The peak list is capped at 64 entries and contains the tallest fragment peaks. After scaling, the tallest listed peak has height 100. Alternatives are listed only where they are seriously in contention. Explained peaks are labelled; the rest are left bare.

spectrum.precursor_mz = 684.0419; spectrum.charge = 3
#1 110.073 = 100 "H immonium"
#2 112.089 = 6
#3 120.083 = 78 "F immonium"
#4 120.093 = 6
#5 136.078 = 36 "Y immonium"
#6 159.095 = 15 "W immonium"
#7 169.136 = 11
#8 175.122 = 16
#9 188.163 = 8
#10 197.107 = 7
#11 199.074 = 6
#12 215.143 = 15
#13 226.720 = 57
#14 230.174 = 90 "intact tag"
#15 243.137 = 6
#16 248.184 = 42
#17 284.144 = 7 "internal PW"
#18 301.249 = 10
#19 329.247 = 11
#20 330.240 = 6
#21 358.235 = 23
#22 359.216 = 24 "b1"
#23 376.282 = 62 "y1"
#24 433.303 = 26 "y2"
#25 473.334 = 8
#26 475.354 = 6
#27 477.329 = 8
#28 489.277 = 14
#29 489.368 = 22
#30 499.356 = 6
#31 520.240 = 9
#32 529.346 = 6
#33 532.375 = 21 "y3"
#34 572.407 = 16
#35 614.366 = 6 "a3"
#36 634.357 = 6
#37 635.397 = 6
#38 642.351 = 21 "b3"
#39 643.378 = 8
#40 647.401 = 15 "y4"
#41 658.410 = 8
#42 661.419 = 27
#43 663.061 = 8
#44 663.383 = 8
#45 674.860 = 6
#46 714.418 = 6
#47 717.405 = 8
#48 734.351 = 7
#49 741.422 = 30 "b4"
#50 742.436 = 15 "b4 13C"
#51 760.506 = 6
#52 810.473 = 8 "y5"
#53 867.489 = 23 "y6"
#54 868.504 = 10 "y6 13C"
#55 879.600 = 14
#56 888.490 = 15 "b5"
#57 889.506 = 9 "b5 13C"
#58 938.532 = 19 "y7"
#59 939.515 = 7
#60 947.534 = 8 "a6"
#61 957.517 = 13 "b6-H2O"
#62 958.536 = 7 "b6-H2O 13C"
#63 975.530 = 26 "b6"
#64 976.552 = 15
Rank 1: (+229.16)-EPWVFSHAGYDVGK(+229.16)
Confidence in the match: confident, 99%
Formula: C91[13C]8H142N20[15N]2O25 | Precursor mass error: +15.3 ppm | Bonds covered: 12 of 13 | Measured neutral mass: 2049.104 Da | Order not fixed by the main ion series: P2-W3

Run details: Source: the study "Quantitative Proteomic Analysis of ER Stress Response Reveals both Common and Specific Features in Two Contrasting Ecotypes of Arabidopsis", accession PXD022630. The sample comes from Arabidopsis thaliana. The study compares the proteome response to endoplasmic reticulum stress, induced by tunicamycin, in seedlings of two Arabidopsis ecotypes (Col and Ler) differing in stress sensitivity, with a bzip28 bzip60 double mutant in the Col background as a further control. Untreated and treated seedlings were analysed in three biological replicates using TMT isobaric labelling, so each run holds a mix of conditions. The sample: material: whole seedlings. Digestion was done with trypsin. Instrument = Q Exactive; fragmentation = HCD.